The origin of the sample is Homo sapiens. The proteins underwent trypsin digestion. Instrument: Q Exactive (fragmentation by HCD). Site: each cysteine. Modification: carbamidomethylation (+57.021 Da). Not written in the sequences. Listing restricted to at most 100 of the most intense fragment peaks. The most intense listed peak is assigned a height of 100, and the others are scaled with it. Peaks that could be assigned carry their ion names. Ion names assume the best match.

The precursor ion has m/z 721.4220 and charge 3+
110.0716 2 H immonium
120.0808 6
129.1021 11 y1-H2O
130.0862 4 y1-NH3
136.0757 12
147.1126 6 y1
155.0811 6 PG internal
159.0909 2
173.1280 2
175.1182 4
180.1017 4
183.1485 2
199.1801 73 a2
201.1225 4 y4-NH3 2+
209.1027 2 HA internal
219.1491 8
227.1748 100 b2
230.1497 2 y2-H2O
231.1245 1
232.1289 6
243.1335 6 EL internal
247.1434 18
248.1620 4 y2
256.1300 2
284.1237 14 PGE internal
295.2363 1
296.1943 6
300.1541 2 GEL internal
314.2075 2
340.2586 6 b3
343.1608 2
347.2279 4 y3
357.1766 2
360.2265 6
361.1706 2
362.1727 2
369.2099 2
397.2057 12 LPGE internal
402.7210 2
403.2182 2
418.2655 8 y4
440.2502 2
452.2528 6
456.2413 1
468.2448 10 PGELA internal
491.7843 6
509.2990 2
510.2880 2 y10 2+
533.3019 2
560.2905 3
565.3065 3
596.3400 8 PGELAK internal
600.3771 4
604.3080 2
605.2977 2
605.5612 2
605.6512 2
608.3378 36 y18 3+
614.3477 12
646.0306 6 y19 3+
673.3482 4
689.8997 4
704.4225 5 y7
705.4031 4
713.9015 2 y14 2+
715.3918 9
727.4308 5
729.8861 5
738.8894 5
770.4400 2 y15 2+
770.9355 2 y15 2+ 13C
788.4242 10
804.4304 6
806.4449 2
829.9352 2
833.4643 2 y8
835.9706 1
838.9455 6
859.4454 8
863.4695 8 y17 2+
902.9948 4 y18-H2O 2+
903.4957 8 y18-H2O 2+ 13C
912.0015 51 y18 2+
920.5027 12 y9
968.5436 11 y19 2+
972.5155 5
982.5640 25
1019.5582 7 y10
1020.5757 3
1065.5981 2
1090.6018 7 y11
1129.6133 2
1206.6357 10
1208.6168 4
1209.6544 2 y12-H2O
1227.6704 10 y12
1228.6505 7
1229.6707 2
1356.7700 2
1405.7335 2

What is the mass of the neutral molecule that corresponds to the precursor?
Computed: 2161.244 Da. Method: (m/z − 1.00728) × 3.

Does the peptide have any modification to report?
No, none to report.

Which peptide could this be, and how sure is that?
LLLPGELAKHAVSEGTKAVTK (prob. 0.99)